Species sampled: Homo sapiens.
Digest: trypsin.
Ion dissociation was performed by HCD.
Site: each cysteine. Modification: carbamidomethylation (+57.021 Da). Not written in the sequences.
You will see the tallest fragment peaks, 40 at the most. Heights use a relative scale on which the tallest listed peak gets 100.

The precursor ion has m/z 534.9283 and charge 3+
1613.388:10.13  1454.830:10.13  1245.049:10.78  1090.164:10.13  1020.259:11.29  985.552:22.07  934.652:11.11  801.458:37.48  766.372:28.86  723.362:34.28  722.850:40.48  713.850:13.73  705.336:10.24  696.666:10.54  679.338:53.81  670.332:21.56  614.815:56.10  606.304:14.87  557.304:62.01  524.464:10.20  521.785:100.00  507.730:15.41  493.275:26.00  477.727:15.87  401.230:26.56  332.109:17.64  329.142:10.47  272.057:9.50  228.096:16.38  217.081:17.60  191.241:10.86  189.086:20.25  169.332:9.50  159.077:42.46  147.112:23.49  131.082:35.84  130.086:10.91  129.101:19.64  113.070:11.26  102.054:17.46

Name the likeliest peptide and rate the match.
ASSEDAGPSPQTRATK (near certain, 99%)

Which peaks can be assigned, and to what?
y10++ at 521.785, y11++ at 557.304, y12++ at 614.815, y13++ at 679.338, b2+ at 159.077, y14++ at 722.850, y7+ at 801.458, a2+ at 131.082, y15++ at 766.372, y7++ at 401.230, y9++ at 493.275, y1+ at 147.112, y9+ at 985.552, y13-H2O++ at 670.332, internal-SE-CO at 189.086, y1-H2O+ at 129.101, internal-SED at 332.109, internal-SE at 217.081, Imm-E at 102.054, b3-H2O+ at 228.096, y12-NH3++ at 606.304, y14-H2O++ at 713.850, y1-NH3+ at 130.086

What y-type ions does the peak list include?
y1, y7, y9, y10, y11, y12, y13, y14 and y15.

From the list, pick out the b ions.
b2.